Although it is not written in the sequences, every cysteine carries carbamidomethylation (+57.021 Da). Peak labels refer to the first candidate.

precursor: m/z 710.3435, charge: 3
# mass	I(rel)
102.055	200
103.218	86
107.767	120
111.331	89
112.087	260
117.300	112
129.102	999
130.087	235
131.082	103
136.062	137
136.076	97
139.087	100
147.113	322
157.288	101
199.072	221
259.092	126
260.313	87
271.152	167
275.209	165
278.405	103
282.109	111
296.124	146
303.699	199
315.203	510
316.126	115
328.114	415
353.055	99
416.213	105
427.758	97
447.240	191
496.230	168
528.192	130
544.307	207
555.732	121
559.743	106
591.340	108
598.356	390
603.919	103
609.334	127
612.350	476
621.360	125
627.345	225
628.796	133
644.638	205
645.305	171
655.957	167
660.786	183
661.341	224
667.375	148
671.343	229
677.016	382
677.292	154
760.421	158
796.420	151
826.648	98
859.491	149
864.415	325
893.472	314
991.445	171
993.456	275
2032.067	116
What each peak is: -
Proposed peptide: not identified
Precursor neutral mass: 2128.009 Da

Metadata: organism=Homo sapiens. Experimental condition: material: cultured cells (cell line). The peptides were measured on Q Exactive HF.